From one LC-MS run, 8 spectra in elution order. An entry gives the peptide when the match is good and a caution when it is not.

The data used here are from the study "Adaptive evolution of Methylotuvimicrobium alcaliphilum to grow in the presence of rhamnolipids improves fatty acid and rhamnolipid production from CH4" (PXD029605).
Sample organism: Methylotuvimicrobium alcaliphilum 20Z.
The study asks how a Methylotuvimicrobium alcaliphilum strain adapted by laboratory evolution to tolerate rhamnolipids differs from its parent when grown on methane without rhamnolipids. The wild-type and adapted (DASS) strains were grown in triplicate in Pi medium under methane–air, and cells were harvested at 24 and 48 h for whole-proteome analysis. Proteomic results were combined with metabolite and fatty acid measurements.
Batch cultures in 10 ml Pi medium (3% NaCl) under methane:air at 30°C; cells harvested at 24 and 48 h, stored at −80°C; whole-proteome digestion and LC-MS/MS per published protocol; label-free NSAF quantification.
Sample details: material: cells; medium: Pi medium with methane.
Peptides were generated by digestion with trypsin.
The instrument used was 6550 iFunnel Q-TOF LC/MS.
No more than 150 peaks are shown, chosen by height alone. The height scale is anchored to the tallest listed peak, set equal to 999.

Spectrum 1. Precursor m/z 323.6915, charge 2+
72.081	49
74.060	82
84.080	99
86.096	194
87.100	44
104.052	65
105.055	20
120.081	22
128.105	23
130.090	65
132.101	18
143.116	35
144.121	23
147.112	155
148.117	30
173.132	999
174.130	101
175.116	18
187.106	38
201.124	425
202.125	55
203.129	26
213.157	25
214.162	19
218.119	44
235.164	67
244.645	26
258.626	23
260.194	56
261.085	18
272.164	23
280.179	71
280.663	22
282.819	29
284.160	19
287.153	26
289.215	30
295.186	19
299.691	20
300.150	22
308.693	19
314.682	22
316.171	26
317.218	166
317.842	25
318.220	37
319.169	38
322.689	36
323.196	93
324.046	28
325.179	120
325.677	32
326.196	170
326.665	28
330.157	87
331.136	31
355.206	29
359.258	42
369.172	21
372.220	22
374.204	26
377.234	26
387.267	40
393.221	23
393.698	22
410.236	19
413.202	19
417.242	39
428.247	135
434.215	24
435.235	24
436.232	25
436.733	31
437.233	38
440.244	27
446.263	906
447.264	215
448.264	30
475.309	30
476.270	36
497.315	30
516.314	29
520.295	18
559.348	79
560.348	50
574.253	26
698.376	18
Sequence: none found

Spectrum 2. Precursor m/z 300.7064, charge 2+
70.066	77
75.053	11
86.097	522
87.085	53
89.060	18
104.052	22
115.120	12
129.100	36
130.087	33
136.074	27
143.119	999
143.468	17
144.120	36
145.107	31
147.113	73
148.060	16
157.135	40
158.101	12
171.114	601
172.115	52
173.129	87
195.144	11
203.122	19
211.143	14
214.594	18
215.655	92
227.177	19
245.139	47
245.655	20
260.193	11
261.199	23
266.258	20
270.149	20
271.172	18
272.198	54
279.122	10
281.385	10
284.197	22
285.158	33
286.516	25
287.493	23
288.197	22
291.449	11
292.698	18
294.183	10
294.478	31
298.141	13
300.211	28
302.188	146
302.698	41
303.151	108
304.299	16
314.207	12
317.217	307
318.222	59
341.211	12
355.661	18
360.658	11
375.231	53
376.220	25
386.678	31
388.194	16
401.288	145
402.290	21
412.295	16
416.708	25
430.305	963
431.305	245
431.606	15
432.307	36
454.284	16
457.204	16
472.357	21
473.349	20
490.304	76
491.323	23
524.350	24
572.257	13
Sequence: unidentified

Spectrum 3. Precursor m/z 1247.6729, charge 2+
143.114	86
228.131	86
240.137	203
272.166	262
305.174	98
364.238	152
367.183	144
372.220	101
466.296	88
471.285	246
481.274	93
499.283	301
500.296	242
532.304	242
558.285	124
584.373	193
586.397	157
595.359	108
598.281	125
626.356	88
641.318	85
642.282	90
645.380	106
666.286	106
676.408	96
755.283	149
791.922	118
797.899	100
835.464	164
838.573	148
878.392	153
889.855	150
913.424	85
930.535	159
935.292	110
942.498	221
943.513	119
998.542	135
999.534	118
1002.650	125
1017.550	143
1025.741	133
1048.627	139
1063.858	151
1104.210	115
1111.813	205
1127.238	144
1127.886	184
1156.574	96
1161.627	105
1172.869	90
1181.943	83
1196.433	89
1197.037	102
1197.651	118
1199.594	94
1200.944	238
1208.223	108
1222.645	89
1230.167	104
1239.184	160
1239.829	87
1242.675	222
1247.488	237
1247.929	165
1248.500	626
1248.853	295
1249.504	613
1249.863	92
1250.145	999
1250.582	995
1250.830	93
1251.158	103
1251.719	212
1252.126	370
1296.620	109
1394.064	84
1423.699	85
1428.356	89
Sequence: TAGGIVLPGSAAEKPSQGEVLAVGTGK
Confidence in the match: 0.60
Fragment matches:
  481.274 b6-H2O
  499.283 b6
  532.304 y6
  835.464 b10-H2O
  930.535 y10
  998.542 y21²⁺
  1017.550 b22²⁺
  1161.627 y25²⁺
  1239.184 precursor-NH3²⁺
  1242.675 y13

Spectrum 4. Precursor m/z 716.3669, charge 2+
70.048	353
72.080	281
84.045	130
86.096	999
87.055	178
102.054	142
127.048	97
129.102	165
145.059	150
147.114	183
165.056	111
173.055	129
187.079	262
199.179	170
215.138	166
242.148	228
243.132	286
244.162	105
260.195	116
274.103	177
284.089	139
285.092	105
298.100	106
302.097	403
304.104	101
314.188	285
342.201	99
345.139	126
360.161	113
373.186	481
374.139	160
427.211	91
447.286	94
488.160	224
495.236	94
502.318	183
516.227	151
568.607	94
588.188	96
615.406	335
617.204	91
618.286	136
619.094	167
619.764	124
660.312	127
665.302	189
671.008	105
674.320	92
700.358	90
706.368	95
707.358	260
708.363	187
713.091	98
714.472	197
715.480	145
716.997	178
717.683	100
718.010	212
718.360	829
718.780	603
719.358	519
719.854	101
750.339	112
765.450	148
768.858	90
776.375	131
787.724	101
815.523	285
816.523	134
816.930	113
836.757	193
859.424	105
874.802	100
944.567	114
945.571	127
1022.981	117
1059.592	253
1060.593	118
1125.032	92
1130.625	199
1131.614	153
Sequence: not identified

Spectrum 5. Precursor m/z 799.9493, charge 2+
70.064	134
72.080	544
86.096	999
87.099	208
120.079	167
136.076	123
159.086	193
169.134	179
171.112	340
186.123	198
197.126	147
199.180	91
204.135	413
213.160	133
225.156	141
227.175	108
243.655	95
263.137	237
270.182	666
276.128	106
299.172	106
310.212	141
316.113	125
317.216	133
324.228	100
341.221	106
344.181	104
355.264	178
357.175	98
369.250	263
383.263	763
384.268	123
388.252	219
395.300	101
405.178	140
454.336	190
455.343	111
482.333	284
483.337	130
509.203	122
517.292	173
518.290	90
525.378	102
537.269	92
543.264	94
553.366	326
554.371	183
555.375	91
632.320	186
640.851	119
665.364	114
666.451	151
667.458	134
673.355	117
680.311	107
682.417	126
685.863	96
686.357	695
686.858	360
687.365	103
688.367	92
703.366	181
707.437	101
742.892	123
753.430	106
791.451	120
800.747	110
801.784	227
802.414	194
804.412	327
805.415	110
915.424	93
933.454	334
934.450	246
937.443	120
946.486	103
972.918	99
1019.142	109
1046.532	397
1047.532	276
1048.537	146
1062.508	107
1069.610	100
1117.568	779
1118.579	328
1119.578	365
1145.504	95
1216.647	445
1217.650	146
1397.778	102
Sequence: IGVLVALETADEALGK
Confidence in the match: 0.99
Calculated monoisotopic mass: 1597.8927 Da
Share of listed intensity explained: 64%
Cleavages seen: 13 of 15
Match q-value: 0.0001
Fragment matches:
  72.080 immonium V
  86.096 immonium L/I
  87.099 immonium L/I isotope
  171.112 b2
  186.123 y2-H2O
  204.135 y2
  213.160 internal VL
  270.182 b3
  316.113 internal ADE
  317.216 y3
  344.181 internal LET
  369.250 internal GVLV
  383.263 b4
  384.268 b4 isotope
  388.252 y4
  454.336 a5
  455.343 a5 isotope
  482.333 b5
  483.337 b5 isotope
  517.292 y5
  525.378 a6
  553.366 b6
  554.371 b6 isotope
  555.375 b6 2nd isotope
  632.320 y6
  665.364 y13²⁺
  666.451 b7
  667.458 b7 isotope
  703.366 y7
  791.451 precursor-NH3²⁺
  804.412 y8
  805.415 y8 isotope
  915.424 y9-H2O
  933.454 y9
  934.450 y9 isotope
  1046.532 y10
  1047.532 y10 isotope
  1048.537 y10 2nd isotope
  1117.568 y11
  1118.579 y11 isotope
  1119.578 y11 2nd isotope
  1216.647 y12
  1217.650 y12 isotope

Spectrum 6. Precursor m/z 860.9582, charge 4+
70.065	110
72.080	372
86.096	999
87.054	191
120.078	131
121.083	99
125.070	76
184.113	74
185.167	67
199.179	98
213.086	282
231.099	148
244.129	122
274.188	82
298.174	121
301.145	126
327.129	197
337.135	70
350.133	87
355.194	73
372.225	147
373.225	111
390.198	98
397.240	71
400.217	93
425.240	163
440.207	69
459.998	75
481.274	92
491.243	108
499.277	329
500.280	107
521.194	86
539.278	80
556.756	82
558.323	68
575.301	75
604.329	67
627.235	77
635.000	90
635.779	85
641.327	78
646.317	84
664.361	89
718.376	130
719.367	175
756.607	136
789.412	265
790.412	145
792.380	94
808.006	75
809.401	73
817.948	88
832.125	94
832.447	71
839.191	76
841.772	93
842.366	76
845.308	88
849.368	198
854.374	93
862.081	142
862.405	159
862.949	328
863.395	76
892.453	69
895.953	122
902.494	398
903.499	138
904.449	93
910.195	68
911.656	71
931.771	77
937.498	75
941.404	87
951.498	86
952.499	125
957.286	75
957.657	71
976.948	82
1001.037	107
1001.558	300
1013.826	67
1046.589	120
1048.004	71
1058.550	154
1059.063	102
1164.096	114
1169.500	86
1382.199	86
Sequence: SGVGVVTAADIQLPHDVEIVNPDLVIANLTQDK
Confidence in the match: 0.90
Calculated monoisotopic mass: 3439.8199 Da
Share of listed intensity explained: 43%
Cleavages seen: 13 of 32
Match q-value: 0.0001
Fragment matches:
  70.065 immonium P
  72.080 immonium V
  86.096 immonium L/I
  87.054 immonium N
  244.129 b3
  301.145 b4
  327.129 internal NPD
  372.225 a5
  390.198 y3
  400.217 b5
  425.240 internal PDLV
  481.274 b6-H2O
  491.243 y4
  604.329 y5
  718.376 y6
  789.412 y7
  790.412 y7 isotope
  817.948 y15-H2O²⁺
  902.494 y8
  903.499 y8 isotope
  951.498 b19²⁺
  952.499 b11-H2O
  1001.037 b20²⁺
  1001.558 y9
  1058.550 y19-NH3²⁺
  1164.096 b23²⁺

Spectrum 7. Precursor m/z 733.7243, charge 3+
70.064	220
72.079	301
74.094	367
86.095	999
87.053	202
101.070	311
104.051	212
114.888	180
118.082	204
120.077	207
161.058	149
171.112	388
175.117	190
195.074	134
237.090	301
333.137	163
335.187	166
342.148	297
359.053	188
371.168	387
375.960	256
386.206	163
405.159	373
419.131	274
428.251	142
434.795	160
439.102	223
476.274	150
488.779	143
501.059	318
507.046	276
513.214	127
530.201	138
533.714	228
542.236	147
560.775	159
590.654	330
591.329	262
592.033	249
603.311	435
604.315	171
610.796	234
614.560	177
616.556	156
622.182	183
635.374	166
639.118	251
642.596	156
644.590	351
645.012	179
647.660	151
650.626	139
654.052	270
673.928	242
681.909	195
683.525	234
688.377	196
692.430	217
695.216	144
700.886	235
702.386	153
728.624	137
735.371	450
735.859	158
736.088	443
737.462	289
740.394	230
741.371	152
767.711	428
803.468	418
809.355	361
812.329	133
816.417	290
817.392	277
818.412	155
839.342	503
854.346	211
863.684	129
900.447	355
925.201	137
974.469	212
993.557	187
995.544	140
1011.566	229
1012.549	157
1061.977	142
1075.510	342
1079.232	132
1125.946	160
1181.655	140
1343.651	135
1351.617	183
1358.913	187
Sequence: IGIEALIETALGMANVEDIAR
Confidence in the match: 0.90
Calculated monoisotopic mass: 2198.1617 Da
Share of listed intensity explained: 20%
Cleavages seen: 8 of 20
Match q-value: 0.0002
Fragment matches:
  72.079 immonium V
  86.095 immonium L/I
  104.051 immonium M
  171.112 b2
  175.117 y1
  603.311 y5
  604.315 y5 isotope
  692.430 b7-H2O
  702.386 y6
  816.417 y7
  993.557 b10-H2O
  1011.566 b10
  1075.510 y10
  1181.655 b12
  1343.651 y13-NH3

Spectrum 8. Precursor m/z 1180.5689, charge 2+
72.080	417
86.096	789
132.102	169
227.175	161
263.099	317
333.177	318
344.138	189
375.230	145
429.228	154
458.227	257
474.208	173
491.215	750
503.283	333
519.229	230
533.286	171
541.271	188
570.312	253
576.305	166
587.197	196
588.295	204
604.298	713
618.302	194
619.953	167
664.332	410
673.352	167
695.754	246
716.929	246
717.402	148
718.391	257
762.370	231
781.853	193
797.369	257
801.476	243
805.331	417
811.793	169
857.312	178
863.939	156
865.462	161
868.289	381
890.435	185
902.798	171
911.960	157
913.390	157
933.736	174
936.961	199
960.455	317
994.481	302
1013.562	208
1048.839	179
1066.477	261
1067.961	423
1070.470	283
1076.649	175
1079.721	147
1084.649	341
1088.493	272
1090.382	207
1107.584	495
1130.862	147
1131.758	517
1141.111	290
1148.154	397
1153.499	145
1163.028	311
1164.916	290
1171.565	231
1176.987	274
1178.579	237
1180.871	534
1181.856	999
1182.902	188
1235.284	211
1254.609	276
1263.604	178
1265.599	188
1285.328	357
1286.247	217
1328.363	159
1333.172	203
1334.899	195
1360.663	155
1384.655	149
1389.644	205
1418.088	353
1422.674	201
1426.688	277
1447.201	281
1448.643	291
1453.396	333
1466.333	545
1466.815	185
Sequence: FDIDLLENFALEEFMSLADK
Confidence in the match: 0.90
Calculated monoisotopic mass: 2359.1294 Da
Share of listed intensity explained: 19%
Cleavages seen: 8 of 19
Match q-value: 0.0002
Fragment matches:
  86.096 immonium L/I
  263.099 b2
  333.177 y3
  429.228 y4-NH3
  491.215 b4
  533.286 y5
  576.305 a5
  604.298 b5
  618.302 y11-H2O²⁺
  664.332 y6
  960.455 b8
  1171.565 precursor-H2O²⁺
  1178.579 b10